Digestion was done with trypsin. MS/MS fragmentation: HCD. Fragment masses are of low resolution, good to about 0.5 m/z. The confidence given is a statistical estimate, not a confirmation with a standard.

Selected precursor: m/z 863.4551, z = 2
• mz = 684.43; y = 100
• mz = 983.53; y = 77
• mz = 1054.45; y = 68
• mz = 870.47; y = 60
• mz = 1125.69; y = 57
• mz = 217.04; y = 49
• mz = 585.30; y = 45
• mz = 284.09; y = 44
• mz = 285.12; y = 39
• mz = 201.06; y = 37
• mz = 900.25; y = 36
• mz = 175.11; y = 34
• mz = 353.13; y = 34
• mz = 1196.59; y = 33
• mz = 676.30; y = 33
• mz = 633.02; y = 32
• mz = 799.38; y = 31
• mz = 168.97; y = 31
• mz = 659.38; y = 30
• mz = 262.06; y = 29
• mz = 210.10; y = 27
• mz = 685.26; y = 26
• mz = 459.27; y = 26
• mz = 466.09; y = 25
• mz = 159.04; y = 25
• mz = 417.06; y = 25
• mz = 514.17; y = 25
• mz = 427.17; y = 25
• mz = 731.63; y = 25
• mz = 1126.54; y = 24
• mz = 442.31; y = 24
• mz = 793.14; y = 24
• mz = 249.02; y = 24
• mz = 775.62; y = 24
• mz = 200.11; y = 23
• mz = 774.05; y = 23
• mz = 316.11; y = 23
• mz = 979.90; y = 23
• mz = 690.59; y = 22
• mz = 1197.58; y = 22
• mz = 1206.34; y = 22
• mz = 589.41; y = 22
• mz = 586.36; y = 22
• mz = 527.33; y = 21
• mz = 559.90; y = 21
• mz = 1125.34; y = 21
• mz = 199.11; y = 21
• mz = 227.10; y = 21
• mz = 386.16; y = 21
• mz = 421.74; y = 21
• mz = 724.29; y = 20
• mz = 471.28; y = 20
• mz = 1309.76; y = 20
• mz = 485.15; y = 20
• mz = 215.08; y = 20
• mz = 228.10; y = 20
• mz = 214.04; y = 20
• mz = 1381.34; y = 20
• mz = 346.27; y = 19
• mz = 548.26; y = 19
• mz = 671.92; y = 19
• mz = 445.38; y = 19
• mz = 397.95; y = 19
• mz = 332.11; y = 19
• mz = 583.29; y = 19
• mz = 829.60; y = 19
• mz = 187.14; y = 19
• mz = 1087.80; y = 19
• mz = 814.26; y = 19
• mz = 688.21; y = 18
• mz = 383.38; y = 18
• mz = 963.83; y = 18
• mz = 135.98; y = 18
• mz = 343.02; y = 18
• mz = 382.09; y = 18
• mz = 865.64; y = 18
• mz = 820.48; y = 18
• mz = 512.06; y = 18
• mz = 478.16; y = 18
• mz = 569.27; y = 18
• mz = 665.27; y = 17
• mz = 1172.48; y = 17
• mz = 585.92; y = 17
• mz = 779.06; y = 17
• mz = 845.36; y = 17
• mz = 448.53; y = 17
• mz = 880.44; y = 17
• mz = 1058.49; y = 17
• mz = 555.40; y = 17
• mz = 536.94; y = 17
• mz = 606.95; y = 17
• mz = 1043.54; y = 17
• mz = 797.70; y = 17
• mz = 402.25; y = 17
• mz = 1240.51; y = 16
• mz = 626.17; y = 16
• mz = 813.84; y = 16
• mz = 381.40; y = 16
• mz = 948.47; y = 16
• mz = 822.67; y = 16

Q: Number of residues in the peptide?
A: Number of residues: 17.

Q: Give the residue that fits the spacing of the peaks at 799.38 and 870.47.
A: For a gap of 71.09, the match is alanine (A), with residue mass 71.04.

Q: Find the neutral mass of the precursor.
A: Evaluating 2 × (m/z − 1.00728) gives 1724.896 Da.

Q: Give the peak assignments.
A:
mz,ion
175.11,y1 +R
585.30,y5
684.43,y6 +V
799.38,y7 +D
870.47,y8 +A
983.53,y9 +L
1054.45,y10 +A
1125.69,y11 +A
1196.59,y12 +A
1309.76,y13 +L
217.04,b2 +SE
417.06,b4 +EA
471.28,y4-NH3
199.11,b2-H2O
583.29,b6-H2O
685.26,y6 13C
1126.54,y11 13C
1197.58,y12 13C

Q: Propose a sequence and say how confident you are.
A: SEEALAAALADVPELAR
Probability: 99%